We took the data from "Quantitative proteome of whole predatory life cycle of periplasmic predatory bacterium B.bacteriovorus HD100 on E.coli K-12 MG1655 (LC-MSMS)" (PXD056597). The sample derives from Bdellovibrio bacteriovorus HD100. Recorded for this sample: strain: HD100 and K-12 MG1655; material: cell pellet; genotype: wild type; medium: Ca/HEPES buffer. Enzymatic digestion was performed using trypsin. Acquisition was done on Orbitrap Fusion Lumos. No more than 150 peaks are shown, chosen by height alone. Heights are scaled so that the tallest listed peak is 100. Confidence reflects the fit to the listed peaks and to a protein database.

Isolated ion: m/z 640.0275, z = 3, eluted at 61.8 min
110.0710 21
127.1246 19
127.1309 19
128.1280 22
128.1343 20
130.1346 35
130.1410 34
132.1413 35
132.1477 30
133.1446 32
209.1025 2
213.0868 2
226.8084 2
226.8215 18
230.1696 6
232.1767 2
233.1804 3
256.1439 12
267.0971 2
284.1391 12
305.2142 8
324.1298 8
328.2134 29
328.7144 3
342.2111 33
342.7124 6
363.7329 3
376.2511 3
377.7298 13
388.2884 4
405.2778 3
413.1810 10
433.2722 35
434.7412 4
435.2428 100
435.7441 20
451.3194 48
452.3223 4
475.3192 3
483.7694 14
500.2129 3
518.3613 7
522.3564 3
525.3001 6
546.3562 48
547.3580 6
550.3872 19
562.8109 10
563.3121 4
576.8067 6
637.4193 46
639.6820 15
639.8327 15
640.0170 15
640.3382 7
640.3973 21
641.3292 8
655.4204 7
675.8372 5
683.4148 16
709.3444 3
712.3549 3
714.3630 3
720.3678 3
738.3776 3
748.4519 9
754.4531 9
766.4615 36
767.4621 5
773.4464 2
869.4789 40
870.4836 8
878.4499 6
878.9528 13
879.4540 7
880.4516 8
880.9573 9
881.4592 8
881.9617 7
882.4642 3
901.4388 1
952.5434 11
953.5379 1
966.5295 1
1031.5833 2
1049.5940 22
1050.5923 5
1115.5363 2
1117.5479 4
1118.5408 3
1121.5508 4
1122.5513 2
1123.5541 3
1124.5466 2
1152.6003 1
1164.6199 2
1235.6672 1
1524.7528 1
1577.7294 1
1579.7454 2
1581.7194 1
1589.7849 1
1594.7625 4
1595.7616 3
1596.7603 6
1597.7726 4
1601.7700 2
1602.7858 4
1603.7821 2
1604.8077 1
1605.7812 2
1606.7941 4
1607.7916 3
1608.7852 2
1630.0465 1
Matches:
1. (+304.21)-QLHADPWESVK(+304.21) - 0.99
PTMs: a TMTpro tag on the N-terminus and a TMTpro tag on K11; Elemental formula: C75[13C]14H138N18[15N]4O24; Bonds covered: 10 of 10; Protein match: Small ribosomal subunit protein bS1 (rpsA, Q6MP05); Protein positions: 294-304; Protein's organism: Bdellovibrio bacteriovorus; Neutral mass: 1917.061 Da
Identified fragments: 110.0710 [imm. H] | 127.1246 [tag reporter] | 127.1309 [tag reporter] | 128.1280 [tag reporter] | 128.1343 [tag reporter] | 130.1346 [tag reporter] | 130.1410 [tag reporter] | 132.1413 [tag reporter] | 132.1477 [tag reporter] | 133.1446 [tag reporter] | 209.1025 [int HA] | 213.0868 [int DP] | 256.1439 [int PW-CO] | 284.1391 [int PW] | 305.2142 [cleaved tag] | 324.1298 [int HAD] | 342.2111 [b3^2] | 342.7124 [b3^2 isotope] | 377.7298 [b4^2] | 405.2778 [a1] | 413.1810 [int PWE] | 433.2722 [b1] | 435.2428 [b5^2] | 435.7441 [b5^2 isotope] | 451.3194 [y1] | 452.3223 [y1 isotope] | 483.7694 [b6^2] | 500.2129 [int PWES] | 518.3613 [a2] | 525.3001 [y6^2] | 546.3562 [b2] | 547.3580 [b2 isotope] | 550.3872 [y2] | 576.8067 [b7^2] | 637.4193 [y3] | 655.4204 [a3] | 675.8372 [b9-H2O^2] | 683.4148 [b3] | 748.4519 [y4-H2O] | 754.4531 [b4] | 766.4615 [y4] | 767.4621 [y4 isotope] | 869.4789 [b5] | 870.4836 [b5 isotope] | 952.5434 [y5] | 966.5295 [b6] | 1031.5833 [y6-H2O] | 1049.5940 [y6] | 1050.5923 [y6 isotope] | 1152.6003 [b7] | 1164.6199 [y7] | 1235.6672 [y8]